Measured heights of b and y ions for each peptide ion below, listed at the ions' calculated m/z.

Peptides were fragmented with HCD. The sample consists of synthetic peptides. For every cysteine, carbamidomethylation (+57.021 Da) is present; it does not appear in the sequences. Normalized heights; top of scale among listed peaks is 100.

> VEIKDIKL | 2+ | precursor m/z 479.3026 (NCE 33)
peak 132.102 21 = y1 / peak 229.118 100 = b2 /
peak 260.197 43 = y2 / peak 308.705 3 = y5(2+) /
peak 342.202 9 = b3 / peak 365.247 18 = y6(2+) /
peak 373.281 36 = y3 / peak 413.755 4 = b7(2+) /
peak 429.768 10 = y7(2+) / peak 470.297 37 = b4 /
peak 488.308 19 = y4 / peak 585.324 70 = b5 /
peak 616.403 49 = y5 / peak 698.408 26 = b6 /
peak 729.487 57 = y6 / peak 826.503 3 = b7 /
peak 858.529 23 = y7

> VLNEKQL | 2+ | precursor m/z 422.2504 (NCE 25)
peak 132.102 15 = y1 / peak 213.160 48 = b2 /
peak 260.160 5 = y2 / peak 327.203 4 = b3 /
peak 356.703 3 = b6(2+) / peak 372.716 6 = y6(2+) /
peak 388.255 11 = y3 / peak 456.245 4 = b4 /
peak 517.298 9 = y4 / peak 584.340 4 = b5 /
peak 631.341 100 = y5 / peak 712.399 13 = b6 /
peak 744.425 25 = y6

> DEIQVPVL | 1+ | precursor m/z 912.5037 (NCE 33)
peak 231.170 5 = y2 / peak 245.077 100 = b2 /
peak 328.223 42 = y3 / peak 358.161 68 = b3 /
peak 427.292 9 = y4 / peak 486.219 34 = b4 /
peak 585.288 11 = b5 / peak 682.341 1 = b6

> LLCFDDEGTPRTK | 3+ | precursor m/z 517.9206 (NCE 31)
peak 147.113 2 = y1 / peak 227.175 19 = b2 /
peak 248.160 2 = y2 / peak 251.161 4 = y4(2+) /
peak 330.195 2 = y6(2+) / peak 387.206 6 = b3 /
peak 394.717 4 = y7(2+) / peak 404.262 1 = y3 /
peak 452.230 5 = y8(2+) / peak 501.314 43 = y4 /
peak 509.744 9 = y9(2+) / peak 583.278 29 = y10(2+) /
peak 602.362 7 = y5 / peak 659.383 30 = y6 /
peak 663.293 100 = y11(2+) / peak 719.835 23 = y12(2+) /
peak 764.328 2 = b6 / peak 788.426 15 = y7 /
peak 903.453 15 = y8 / peak 1018.480 24 = y9 /
peak 1165.548 8 = y10

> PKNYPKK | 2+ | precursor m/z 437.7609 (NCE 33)
peak 147.113 70 = y1 / peak 226.155 100 = b2 /
peak 275.208 26 = y2 / peak 340.198 18 = b3 /
peak 372.261 66 = y3 / peak 503.261 19 = b4 /
peak 535.324 22 = y4 / peak 649.367 57 = y5 /
peak 777.462 48 = y6

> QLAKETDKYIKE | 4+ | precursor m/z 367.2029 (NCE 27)
peak 148.060 98 = y1 / peak 242.150 10 = b2 /
peak 276.155 100 = y2 / peak 276.655 32 = y4(2+) /
peak 340.703 21 = y5(2+) / peak 385.208 35 = y9(3+) /
peak 389.239 64 = y3 / peak 398.216 15 = y6(2+) /
peak 408.887 58 = y10(3+) / peak 440.250 29 = b11(3+) /
peak 446.582 12 = y11(3+) / peak 448.740 51 = y7(2+) /
peak 513.261 32 = y8(2+) / peak 552.303 41 = y4 /
peak 577.309 16 = y9(2+) / peak 612.827 15 = y10(2+) /
peak 680.398 8 = y5

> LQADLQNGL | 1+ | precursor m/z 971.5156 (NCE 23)
peak 242.150 15 = b2 / peak 303.166 6 = y3 /
peak 313.187 7 = b3 / peak 428.214 38 = b4 /
peak 431.225 65 = y4 / peak 541.298 48 = b5 /
peak 544.309 33 = y5 / peak 659.336 16 = y6 /
peak 669.357 100 = b6 / peak 730.373 51 = y7 /
peak 783.400 66 = b7 / peak 840.421 36 = b8 /
peak 858.432 7 = y8

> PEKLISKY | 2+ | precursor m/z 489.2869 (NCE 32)
peak 182.081 100 = y1 / peak 227.103 27 = b2 /
peak 310.176 46 = y2 / peak 355.198 18 = b3 /
peak 397.208 29 = y3 / peak 398.750 31 = b7(2+) /
peak 468.282 33 = b4 / peak 510.292 26 = y4 /
peak 581.366 15 = b5 / peak 623.376 21 = y5 /
peak 668.398 12 = b6 / peak 751.471 26 = y6 /
peak 880.514 16 = y7